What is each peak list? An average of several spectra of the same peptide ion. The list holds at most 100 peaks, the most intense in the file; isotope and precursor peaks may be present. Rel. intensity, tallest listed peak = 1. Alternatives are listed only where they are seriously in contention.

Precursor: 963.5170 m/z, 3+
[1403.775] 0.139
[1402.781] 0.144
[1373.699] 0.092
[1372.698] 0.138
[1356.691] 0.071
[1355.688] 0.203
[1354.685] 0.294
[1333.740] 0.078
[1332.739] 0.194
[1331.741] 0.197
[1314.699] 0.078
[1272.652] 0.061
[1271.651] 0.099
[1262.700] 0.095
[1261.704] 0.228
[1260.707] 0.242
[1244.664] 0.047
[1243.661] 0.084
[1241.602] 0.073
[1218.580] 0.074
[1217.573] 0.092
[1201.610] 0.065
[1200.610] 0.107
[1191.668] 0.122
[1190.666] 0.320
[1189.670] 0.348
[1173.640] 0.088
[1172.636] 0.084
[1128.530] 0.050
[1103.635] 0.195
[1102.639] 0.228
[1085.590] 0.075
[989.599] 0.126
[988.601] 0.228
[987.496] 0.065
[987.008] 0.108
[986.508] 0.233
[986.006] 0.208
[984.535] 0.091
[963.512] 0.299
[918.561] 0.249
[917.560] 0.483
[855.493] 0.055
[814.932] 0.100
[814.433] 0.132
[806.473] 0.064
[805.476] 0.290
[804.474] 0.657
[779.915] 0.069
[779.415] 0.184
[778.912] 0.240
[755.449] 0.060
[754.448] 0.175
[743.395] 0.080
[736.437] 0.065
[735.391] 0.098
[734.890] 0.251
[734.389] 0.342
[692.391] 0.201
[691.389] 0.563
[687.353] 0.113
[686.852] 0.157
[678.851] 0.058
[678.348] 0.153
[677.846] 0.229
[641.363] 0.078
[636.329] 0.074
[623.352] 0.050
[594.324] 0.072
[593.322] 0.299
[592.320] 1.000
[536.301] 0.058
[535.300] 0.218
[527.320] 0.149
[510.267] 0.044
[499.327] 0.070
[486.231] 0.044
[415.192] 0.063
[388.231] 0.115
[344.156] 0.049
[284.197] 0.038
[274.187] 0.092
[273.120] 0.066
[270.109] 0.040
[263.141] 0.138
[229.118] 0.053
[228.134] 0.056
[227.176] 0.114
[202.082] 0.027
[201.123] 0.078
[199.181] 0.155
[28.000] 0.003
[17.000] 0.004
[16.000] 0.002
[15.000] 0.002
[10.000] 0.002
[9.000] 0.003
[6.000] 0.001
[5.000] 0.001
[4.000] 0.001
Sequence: IIGSGVGGITETDATLAAASN(deam)AILVGFNVR
Estimated confidence: secure
Mods: deamidation on N21
Chemical formula: C126H210N34O43
Calculated mass: 2887.5291 Da
Cleavages seen: 19 of 29
Organism: Escherichia coli
Identified fragments: 199.18 a2; 202.08 int. GSG; 227.18 b2; 228.13 int. GGI; 274.19 y2; 284.20 b3; 388.23 y3; 499.33 a6; 527.32 b6; 535.30 y4; 536.30 y4 isotope; 592.32 y5; 593.32 y5 isotope; 594.32 y5 2nd isotope; 623.35 b8-H2O; 641.36 b8; 691.39 y6; 692.39 y6 isotope; 736.44 b9-H2O; 754.45 b9; 755.45 b9 isotope; 804.47 y7; 805.48 y7 isotope; 806.47 y7 2nd isotope; 855.49 b10; 917.56 y8; 918.56 y8 isotope; 963.51 p+++; 984.54 b11; 988.60 y9; 989.60 y9 isotope; 1085.59 b12; 1172.64 y11-H2O; 1173.64 y11-NH3; 1200.61 b13; 1201.61 b13 isotope; 1243.66 a14; 1244.66 a14 isotope; 1271.65 b14; 1272.65 b14 isotope; 1354.69 b15-H2O; 1355.69 b15-H2O isotope; 1356.69 b15-H2O 2nd isotope; 1372.70 b15; 1373.70 b15 isotope

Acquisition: Sampled organism(s): Escherichia coli. How were the ions fragmented? By HCD.